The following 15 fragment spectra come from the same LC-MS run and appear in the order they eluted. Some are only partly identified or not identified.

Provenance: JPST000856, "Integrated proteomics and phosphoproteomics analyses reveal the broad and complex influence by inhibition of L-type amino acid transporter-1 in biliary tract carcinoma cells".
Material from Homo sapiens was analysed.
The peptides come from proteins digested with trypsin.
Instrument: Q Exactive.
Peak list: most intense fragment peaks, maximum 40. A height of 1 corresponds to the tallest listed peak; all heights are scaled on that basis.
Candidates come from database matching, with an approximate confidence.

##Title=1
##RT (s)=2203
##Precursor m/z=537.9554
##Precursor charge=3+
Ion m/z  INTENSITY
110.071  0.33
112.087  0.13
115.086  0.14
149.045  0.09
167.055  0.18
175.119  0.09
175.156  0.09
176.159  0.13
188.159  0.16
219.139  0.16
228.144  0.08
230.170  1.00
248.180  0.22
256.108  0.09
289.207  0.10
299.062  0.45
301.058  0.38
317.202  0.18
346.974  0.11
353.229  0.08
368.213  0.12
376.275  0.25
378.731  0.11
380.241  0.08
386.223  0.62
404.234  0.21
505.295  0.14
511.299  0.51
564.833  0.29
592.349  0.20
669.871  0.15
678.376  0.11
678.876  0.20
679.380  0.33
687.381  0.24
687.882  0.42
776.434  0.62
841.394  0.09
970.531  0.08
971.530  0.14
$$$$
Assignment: (+229.16)-SS(+79.97)PVRPSSEK(+229.16), probability 98%
Formula: C60[13C]8H117N16[15N]2O24P; Monoisotopic mass: 1610.8435 Da; Intensity explained: 43%; Backbone bonds with an ion: 6 of 9
Marked peaks:
y1 376.275
y3 592.349
y4 679.380
y5 776.434
y8^2+ 564.833
b1 317.202
b2-98 386.223
a1 289.207
p-98^3+ 505.295
int(PVR) 353.229
imm. R-17 112.087
whole tag 230.170

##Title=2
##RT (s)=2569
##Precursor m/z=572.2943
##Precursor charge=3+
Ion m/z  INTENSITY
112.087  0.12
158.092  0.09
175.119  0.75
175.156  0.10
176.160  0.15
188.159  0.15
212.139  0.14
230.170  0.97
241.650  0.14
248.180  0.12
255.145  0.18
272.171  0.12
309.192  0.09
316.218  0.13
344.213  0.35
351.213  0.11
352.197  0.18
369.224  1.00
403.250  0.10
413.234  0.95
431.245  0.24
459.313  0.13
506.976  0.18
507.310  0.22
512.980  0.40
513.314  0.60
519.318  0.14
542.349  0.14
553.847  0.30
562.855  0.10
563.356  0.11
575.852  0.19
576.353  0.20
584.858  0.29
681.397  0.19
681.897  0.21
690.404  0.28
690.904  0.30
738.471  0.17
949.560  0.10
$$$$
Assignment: (+229.16)-NS(+79.97)PVTK(+229.16)T(+79.97)PPR, probability 70%; (+229.16)-NSPVT(+79.97)K(+229.16)T(+79.97)PPR, probability 20%; (+229.16)-NS(+79.97)PVT(+79.97)K(+229.16)TPPR, probability 10%
Marked peaks for the first candidate:
y1 175.119
y2 272.171
y3 369.224
b1 344.213
y1-17 158.092
y2-17 255.145
y3-18 351.213
y3-17 352.197
y8-98^2+ 553.847
b2-98 413.234
a1 316.218
imm. R-17 112.087
whole tag 230.170

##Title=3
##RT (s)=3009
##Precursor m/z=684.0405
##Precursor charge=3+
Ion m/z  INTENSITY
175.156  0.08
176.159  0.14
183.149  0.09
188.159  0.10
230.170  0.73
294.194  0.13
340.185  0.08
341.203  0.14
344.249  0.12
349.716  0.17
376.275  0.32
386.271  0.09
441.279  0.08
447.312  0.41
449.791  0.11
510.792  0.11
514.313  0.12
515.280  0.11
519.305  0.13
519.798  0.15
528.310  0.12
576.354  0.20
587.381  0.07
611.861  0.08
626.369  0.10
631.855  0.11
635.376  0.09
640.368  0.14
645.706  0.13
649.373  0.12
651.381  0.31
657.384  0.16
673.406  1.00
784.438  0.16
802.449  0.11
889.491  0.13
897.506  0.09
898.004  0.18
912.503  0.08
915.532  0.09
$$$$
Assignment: (+229.16)-RSRS(+79.97)PLELEPEAK(+229.16), probability 85%; (+229.16)-RS(+79.97)RSPLELEPEAK(+229.16), probability 10%
Formula: C80[13C]8H151N22[15N]2O29P; Monoisotopic mass: 2049.1026 Da; Intensity explained: 57%; Backbone bonds with an ion: 7 of 12
Marked peaks for the first candidate:
y1 376.275
y2 447.312
y3 576.354
y4 673.406
y5 802.449
y6 915.532
b1 386.271
y5-18 784.438
b4-98^2+ 349.716
b7-98^2+ 519.305
b9-98^2+ 640.368
p-98^3+ 651.381
int(PLE) 340.185
whole tag 230.170

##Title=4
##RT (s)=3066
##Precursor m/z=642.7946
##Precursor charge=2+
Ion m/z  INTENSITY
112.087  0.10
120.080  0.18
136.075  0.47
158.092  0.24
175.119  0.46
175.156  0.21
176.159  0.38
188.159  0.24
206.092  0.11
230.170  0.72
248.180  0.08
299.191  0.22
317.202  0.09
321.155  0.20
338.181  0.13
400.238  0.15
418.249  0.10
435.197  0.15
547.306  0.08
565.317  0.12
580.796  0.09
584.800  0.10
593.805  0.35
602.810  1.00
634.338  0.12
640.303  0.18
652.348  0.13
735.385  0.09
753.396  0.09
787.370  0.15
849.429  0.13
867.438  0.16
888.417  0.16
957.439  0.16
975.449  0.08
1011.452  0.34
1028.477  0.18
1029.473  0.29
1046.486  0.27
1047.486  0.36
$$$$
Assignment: (+229.16)-S(+79.97)TFSTNYR, probability 60%; (+229.16)-ST(+79.97)FSTNYR, probability 15%; (+229.16)-STFST(+79.97)NYR, probability 15%; (+229.16)-STFS(+79.97)TNYR, probability 5%
Marked peaks for the first candidate:
y1 175.119
y2 338.181
y5 640.303
y6 787.370
y7 888.417
y1-17 158.092
y2-17 321.155
y3-17 435.197
b2-98 400.238
b3-98 547.306
b4-98 634.338
b5-98 735.385
b6-98 849.429
p-98^2+ 593.805
imm. R-17 112.087
imm. F 120.080
imm. Y 136.075
whole tag 230.170

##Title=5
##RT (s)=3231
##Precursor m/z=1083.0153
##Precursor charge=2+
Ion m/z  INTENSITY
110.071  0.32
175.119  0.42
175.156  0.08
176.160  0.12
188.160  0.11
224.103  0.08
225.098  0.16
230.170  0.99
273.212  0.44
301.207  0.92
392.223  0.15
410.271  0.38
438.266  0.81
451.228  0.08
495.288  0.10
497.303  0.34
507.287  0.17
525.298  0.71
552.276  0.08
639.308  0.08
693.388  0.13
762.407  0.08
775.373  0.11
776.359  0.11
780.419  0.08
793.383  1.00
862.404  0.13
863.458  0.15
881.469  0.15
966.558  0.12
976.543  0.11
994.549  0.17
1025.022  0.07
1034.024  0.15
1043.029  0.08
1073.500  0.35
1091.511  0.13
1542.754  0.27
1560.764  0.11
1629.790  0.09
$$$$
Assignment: (+229.16)-AHSPASTLPNS(+79.97)PGSTFER, probability 99%
Formula: C87[13C]4H143N25[15N]O33P; Monoisotopic mass: 2164.0153 Da; Intensity explained: 90%; Backbone bonds with an ion: 12 of 17
Marked peaks:
y1 175.119
y3 451.228
y4 552.276
y5 639.308
y7 793.383
b1 301.207
b2 438.266
b3 525.298
b5 693.388
b6 780.419
b7 881.469
b8 994.549
y7-18 775.373
y7-17 776.359
y8-98 862.404
y10-98 1073.500
y15-98 1542.754
y16-98 1629.790
b3-18 507.287
b6-18 762.407
b7-18 863.458
b8-18 976.543
a1 273.212
a2 410.271
a3 497.303
a8 966.558
p-98^2+ 1034.024
int(HS) 225.098
imm. H 110.071
whole tag 230.170

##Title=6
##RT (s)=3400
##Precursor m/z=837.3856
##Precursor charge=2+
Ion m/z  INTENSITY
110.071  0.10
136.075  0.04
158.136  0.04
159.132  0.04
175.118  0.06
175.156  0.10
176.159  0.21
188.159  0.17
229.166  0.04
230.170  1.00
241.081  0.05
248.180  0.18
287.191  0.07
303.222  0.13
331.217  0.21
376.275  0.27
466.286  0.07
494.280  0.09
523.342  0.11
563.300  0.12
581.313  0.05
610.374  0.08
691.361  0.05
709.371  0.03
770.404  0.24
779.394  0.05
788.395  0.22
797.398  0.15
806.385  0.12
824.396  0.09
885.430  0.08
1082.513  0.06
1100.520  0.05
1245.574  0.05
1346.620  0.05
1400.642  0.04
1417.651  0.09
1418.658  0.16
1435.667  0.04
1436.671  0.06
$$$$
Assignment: (+229.16)-TYS(+79.97)QDC(+57.02)SFK(+229.16), probability 99%
Formula: C64[13C]8H111N14[15N]2O25PS; Monoisotopic mass: 1672.7574 Da; Intensity explained: 60%; Backbone bonds with an ion: 7 of 8
Marked peaks:
y1 376.275
y2 523.342
y3 610.374
y4 770.404
y5 885.430
b1 331.217
b2 494.280
y7-98 1082.513
y8-98 1245.574
b3-98 563.300
b4-98 691.361
b5-98 806.385
a1 303.222
a2 466.286
p-98^2+ 788.395
imm. Y 136.075
whole tag 230.170

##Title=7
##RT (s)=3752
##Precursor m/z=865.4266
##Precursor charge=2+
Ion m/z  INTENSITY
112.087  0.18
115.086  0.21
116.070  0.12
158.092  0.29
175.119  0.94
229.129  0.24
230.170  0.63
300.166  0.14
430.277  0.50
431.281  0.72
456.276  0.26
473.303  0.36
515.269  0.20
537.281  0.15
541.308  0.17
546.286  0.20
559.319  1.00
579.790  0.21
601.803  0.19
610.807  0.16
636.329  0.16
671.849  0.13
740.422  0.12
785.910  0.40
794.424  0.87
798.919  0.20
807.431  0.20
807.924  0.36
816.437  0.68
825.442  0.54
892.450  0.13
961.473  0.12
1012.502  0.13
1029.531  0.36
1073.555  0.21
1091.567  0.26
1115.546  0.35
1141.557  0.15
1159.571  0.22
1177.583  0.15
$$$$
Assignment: (+229.16)-SRPTS(+79.97)FADELAAR, probability 95%
Formula: C68[13C]4H118N20[15N]O26P; Monoisotopic mass: 1728.8399 Da; Intensity explained: 52%; Backbone bonds with an ion: 5 of 12
Marked peaks:
y1 175.119
y4 430.277
y5 559.319
y8 892.450
b2 473.303
y1-17 158.092
y2-17 229.129
y3-17 300.166
y5-18 541.308
y9-98 961.473
y11-98 1159.571
b2-17 456.276
b5-98 740.422
b8-98 1073.555
b8-98^2+ 537.281
b9-98^2+ 601.803
p-98^2+ 816.437
imm. R-17 112.087
whole tag 230.170

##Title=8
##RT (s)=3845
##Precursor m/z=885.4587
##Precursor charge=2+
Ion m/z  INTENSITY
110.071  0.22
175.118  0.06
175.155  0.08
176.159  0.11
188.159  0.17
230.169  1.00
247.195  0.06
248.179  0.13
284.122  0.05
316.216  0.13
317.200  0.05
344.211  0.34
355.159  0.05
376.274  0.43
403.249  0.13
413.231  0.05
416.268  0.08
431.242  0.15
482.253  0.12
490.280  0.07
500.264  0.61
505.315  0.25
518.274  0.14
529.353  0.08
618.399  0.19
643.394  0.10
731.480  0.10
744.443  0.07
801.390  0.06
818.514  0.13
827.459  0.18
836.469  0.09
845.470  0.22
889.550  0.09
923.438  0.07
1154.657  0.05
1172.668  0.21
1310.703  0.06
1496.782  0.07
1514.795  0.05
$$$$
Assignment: (+229.16)-NSS(+79.97)PGEASLLEK(+229.16), probability 95%
Formula: C67[13C]8H127N16[15N]2O28P; Monoisotopic mass: 1768.9014 Da; Intensity explained: 64%; Backbone bonds with an ion: 9 of 11
Marked peaks:
y1 376.274
y2 505.315
y3 618.399
y4 731.480
y5 818.514
y6 889.550
y9 1172.668
b1 344.211
b2 431.242
y9-18 1154.657
b2-18 413.231
b3-98 500.264
a1 316.216
a2 403.249
p-98^2+ 836.469
int(PGE) 284.122
int(PGEA) 355.159
whole tag 230.169

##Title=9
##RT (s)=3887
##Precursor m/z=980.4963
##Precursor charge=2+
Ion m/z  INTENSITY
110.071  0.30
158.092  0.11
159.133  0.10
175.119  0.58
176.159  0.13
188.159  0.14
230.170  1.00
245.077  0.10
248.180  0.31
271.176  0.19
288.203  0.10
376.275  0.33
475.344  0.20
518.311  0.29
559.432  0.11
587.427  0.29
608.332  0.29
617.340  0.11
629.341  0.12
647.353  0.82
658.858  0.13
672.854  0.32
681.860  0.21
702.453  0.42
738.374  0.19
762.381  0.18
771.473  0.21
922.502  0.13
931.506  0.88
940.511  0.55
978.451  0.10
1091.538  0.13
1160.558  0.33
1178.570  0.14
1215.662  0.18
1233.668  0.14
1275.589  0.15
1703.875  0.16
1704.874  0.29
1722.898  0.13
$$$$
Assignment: (+229.16)-K(+229.16)DS(+79.97)ISEDEMVLR, probability 99%
Formula: C74[13C]8H141N18[15N]2O30PS; Monoisotopic mass: 1958.9790 Da; Intensity explained: 67%; Backbone bonds with an ion: 9 of 11
Marked peaks:
y1 175.119
y2 288.203
y4 518.311
y5 647.353
y6 762.381
y8 978.451
y9 1091.538
b1 587.427
b2 702.453
y1-17 158.092
y2-17 271.176
y5-18 629.341
y10-98 1160.558
y11-98 1275.589
b3-98 771.473
b7-98 1215.662
b7-98^2+ 608.332
b8-98^2+ 672.854
b9-98^2+ 738.374
a1 559.432
p-98^2+ 931.506
int(ED) 245.077
whole tag 230.170

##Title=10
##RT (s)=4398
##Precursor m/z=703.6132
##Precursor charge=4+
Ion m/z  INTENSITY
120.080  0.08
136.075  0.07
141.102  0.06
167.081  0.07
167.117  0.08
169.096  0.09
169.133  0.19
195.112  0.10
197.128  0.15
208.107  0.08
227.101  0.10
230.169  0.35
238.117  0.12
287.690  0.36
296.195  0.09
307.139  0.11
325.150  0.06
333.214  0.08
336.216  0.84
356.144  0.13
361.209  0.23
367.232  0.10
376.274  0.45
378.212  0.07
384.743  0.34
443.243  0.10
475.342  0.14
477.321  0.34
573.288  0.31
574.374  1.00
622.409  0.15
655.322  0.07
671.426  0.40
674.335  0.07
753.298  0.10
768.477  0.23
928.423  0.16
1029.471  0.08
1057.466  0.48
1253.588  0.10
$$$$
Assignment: (+229.16)-MPDEPEEPVVAVSS(+79.97)PAVPPPTK(+229.16), probability 70%; (+229.16)-MPDEPEEPVVAVS(+79.97)SPAVPPPTK(+229.16), probability 20%
Marked peaks for the first candidate:
y1 376.274
y2 477.321
y3 574.374
y3^2+ 287.690
y4 671.426
y4^2+ 336.216
y5 768.477
y5^2+ 384.743
b1 361.209
b3 573.288
b6 928.423
b7 1057.466
b9 1253.588
a1 333.214
a7 1029.471
int(PA-28) 141.102
int(PP-28) 167.117
int(PA) 169.096
int(PV-28) 169.133
int(PP) 195.112
int(PV) 197.128
int(EP) 227.101
int(PVV) 296.195
int(EPE) 356.144
int(PVVA) 367.232
whole tag 230.169

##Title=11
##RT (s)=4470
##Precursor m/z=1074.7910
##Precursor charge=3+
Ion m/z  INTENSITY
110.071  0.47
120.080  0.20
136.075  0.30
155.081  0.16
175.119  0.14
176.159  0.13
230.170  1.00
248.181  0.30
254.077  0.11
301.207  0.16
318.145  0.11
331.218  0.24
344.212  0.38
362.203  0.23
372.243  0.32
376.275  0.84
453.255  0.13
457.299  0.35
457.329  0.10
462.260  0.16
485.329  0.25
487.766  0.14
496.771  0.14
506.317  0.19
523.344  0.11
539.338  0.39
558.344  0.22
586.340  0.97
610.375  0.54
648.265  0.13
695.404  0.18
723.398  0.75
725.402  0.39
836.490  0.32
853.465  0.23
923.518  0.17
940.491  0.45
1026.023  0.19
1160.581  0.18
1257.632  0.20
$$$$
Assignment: (+229.16)-NLEHLSS(+79.97)FSS(+79.97)DEDDPGYSQDAYK(+229.16), probability 40%; (+229.16)-NLEHLSS(+79.97)FS(+79.97)SDEDDPGYSQDAYK(+229.16), probability 40%; (+229.16)-NLEHLS(+79.97)SFSS(+79.97)DEDDPGYSQDAYK(+229.16), probability 5%; (+229.16)-NLEHLS(+79.97)SFS(+79.97)SDEDDPGYSQDAYK(+229.16), probability 5%
Marked peaks for the first candidate:
y1 376.275
y2 539.338
y3 610.375
y4 725.402
y5 853.465
y6 940.491
y8 1160.581
y9 1257.632
b1 344.212
b2 457.299
b3 586.340
b4 723.398
b4^2+ 362.203
b5 836.490
b6 923.518
b6^2+ 462.260
b6-18^2+ 453.255
b7-98^2+ 496.771
a3 558.344
a4 695.404
int(PG) 155.081
int(PGY) 318.145
int(PGYSQD) 648.265
imm. H 110.071
imm. F 120.080
imm. Y 136.075
whole tag 230.170

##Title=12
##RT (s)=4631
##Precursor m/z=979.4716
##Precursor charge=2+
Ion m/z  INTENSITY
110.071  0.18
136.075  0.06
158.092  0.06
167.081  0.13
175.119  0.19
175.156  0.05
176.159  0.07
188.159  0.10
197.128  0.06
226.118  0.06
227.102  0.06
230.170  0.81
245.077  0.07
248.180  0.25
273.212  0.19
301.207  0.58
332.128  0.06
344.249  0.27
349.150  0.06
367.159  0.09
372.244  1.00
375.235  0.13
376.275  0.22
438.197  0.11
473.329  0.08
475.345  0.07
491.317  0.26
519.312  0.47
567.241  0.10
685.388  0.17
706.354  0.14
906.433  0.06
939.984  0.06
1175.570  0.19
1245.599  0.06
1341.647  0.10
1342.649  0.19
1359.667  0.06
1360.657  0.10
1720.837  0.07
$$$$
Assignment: (+229.16)-AAFPS(+79.97)PTAAEMAEISR, probability 99%
Formula: C79[13C]4H134N20[15N]O29PS; Monoisotopic mass: 1956.9219 Da; Intensity explained: 67%; Backbone bonds with an ion: 8 of 15
Marked peaks:
y1 175.119
y3 375.235
y6 706.354
y8 906.433
y11 1175.570
b1 301.207
b2 372.244
b3 519.312
y1-17 158.092
y13-98 1341.647
b5-98 685.388
a1 273.212
a2 344.249
a3 491.317
int(AEM) 332.128
whole tag 230.170

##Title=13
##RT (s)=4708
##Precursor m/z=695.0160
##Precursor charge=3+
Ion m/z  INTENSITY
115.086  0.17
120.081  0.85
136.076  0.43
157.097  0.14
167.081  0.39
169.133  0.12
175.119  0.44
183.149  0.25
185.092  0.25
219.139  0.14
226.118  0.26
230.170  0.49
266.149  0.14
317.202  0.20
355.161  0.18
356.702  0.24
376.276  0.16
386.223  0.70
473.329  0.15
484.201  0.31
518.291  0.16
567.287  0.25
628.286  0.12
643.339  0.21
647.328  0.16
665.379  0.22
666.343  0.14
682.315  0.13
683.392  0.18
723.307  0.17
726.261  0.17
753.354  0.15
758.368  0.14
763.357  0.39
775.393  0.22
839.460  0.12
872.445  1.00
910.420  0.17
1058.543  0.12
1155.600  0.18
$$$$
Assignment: (+229.16)-SS(+79.97)PLSFPSVPQEETLR, probability 98%
Formula: C86[13C]4H145N21[15N]O32P; Monoisotopic mass: 2082.0237 Da; Intensity explained: 66%; Backbone bonds with an ion: 9 of 15
Marked peaks:
y1 175.119
y4 518.291
y5 647.328
y6 775.393
y7 872.445
y9 1058.543
y10 1155.600
b1 317.202
b2 484.201
y6-17 758.368
b2-98 386.223
b5-98 683.392
b5-18 763.357
b6-18 910.420
int(PS-28) 157.097
int(PS-18) 167.081
int(PS) 185.092
int(PQ) 226.118
int(PQE) 355.161
imm. F 120.081
whole tag 230.170

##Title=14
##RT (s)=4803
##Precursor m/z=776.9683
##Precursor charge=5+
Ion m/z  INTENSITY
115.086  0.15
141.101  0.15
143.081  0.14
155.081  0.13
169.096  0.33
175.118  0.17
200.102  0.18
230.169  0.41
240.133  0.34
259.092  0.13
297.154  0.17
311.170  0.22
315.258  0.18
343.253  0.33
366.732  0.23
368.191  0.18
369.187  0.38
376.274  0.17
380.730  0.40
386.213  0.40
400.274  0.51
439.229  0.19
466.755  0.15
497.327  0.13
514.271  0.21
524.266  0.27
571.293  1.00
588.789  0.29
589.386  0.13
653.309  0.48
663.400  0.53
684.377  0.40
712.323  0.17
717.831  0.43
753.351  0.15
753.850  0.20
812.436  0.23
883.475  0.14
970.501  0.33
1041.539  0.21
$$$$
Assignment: (+229.16)-IGPPS(+79.97)PGDDEEEAAAAAGAPAAAGATGDLASAQLGGAPNR, probability 90%
Formula: C156[13C]4H256N46[15N]O63P; Monoisotopic mass: 3879.8115 Da; Intensity explained: 72%; Backbone bonds with an ion: 12 of 39
Marked peaks:
y1 175.118
y3 386.213
y5 514.271
y6 571.293
y7 684.377
y8 812.436
y9 883.475
y10 970.501
y11 1041.539
b1 343.253
b2 400.274
b3 497.327
y3-17 369.187
b5-98 663.400
a1 315.258
int(AA-28) 115.086
int(AP-28) 141.101
int(AA) 143.081
int(GP) 155.081
int(AP) 169.096
int(AQ) 200.102
int(APA) 240.133
int(EE) 259.092
int(AGAP) 297.154
int(APAA) 311.170
int(PAAAG) 368.191
int(PAAAGA) 439.229
whole tag 230.169

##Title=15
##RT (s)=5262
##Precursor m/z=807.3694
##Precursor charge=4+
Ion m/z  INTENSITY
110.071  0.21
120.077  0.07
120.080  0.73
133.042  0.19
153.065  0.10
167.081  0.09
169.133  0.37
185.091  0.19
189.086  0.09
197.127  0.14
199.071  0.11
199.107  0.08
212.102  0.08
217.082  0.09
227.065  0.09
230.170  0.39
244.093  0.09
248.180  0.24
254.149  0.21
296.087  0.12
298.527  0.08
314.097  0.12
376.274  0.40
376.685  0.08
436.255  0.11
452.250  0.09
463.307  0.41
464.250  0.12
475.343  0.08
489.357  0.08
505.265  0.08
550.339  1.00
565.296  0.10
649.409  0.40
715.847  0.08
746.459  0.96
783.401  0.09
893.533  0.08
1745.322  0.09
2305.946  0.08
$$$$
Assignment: (+42.01)-AALS(+79.97)PTFATSTQDSTC(+57.02)LQDSEFPVSSK(+229.16), probability 85%
Formula: C132[13C]4H214N32[15N]O53PS; Monoisotopic mass: 3225.4628 Da; Intensity explained: 75%; Backbone bonds with an ion: 7 of 26
Marked peaks:
y1 376.274
y2 463.307
y3 550.339
y4 649.409
y5 746.459
y6 893.533
b2 185.091
b2-18 167.081
b5-98 464.250
b6-98 565.296
b8-98 783.401
int(PV-28) 169.133
int(TS) 189.086
int(PV) 197.127
int(SE-18) 199.071
int(PT) 199.107
int(SE) 217.082
int(QD) 244.093
imm. F 120.080
imm. C(cam) 133.042
whole tag 230.170